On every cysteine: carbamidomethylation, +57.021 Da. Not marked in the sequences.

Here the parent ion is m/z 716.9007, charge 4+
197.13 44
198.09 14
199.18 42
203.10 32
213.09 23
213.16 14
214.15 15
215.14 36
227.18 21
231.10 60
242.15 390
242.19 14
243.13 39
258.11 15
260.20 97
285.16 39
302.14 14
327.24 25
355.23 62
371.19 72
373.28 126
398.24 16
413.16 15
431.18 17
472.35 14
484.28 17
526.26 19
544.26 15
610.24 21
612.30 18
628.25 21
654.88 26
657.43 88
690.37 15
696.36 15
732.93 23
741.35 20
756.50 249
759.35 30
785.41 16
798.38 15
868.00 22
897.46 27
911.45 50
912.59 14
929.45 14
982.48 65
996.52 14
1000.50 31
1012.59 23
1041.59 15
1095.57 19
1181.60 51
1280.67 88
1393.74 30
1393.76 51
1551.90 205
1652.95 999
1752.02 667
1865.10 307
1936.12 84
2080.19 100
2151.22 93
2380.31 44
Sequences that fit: {"GAIIETEAGSALVTSRPGQNGVVNAVLIK": "high"}
Mods: none | Molecular formula: C124H214N36O41 | Theoretical neutral mass: 2863.5767 Da | Error: -1.1 ppm | Explained intensity: 86% | Cleavages seen: 17 of 28 | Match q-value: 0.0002 | From protein: Small ribosomal subunit protein eS8 (rps8e, A0A060HMZ5) | Observed mass: 2863.574 Da | Residues the ladder does not order: G1-I3, T6-E7, G9-S10, S15-R16, P17-N20, G21-V22, N24-A25, I28-K29
Fragment assignments: 199.18 internal II-CO, 203.10 internal ET-CO, 213.09 internal ET-H2O, 213.16 internal LV, 214.15 a3, 215.14 internal IE-CO, 227.18 internal II, 231.10 internal ET, 242.15 b3, 242.19 y2-H2O, 243.13 internal IE, 258.11 internal EAG, 260.20 y2, 285.16 internal VNA, 302.14 internal TEA, 327.24 a4, 355.23 b4, 373.28 y3, 398.24 internal NAVL, 431.18 internal ETEA, 472.35 y4, 484.28 b5, 654.88 y13²⁺, 657.43 y6, 696.36 b7-H2O, 756.50 y7, 785.41 b8, 868.00 y17-NH3²⁺, 911.45 b10-H2O, 912.59 y9, 929.45 b10, 982.48 b11-H2O, 996.52 b21-H2O²⁺, 1000.50 b11, 1095.57 b12-H2O, 1551.90 y15, 1652.95 y16, 1752.02 y17, 1865.10 y18, 1936.12 y19, 2080.19 y21, 2151.22 y22

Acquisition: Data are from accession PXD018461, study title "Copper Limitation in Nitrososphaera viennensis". The sample material stems from Nitrososphaera viennensis EN76. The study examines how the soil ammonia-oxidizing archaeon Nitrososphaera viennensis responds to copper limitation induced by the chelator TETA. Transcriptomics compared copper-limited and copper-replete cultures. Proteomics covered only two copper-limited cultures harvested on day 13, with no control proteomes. The sample: strain: EN76; material: cells; treatment: copper limitation (TETA chelator); time: 13 days; extract: TRIzol protein extract. The digesting enzyme was trypsin. Instrument for these spectra: Q Exactive Plus. Processing: isotope clusters collapsed and converted to charge 1; other peaks left as measured.